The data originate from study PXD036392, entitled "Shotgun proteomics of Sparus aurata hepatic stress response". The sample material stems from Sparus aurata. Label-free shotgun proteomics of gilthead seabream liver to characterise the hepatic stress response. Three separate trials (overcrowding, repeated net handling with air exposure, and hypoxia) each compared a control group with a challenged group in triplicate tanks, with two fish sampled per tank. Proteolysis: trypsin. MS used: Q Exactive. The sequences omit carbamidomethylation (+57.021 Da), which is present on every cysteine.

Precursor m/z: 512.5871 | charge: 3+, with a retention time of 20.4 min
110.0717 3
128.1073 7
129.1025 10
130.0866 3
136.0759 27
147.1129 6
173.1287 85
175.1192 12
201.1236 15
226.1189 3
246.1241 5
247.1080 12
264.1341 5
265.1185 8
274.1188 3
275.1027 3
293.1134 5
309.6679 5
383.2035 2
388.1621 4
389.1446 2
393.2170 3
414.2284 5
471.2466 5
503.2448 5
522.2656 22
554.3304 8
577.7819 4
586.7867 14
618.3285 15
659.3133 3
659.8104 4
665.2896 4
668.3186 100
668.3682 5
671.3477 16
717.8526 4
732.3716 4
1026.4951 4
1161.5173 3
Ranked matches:
  TVYESERPSSPQR [99%]
Chemical formula: C64H102N20O24; Calculated mass: 1534.7376 Da; Precursor mass error: +1.2 ppm; Matched intensity: 74%; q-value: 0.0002; Species: Sparus aurata; Order not shown by the fragments: S5-E6, P8-Q12
Ion assignments: 668.3186 = y11 2+ | 173.1287 = a2 | 136.0759 = imm Y | 522.2656 = y9 2+ | 671.3477 = y6 | 201.1236 = b2 | 586.7867 = y10 2+ | 175.1192 = y1 | 265.1185 = YE-CO internal | 293.1134 = YE internal | 414.2284 = y7 2+ | 1026.4951 = y9-NH3 | 717.8526 = y12 2+ | 577.7819 = y10-H2O 2+ | 659.8104 = y11-NH3 2+ | 226.1189 = PQ internal | 659.3133 = y11-H2O 2+ | 275.1027 = YE-H2O internal | 383.2035 = y3-NH3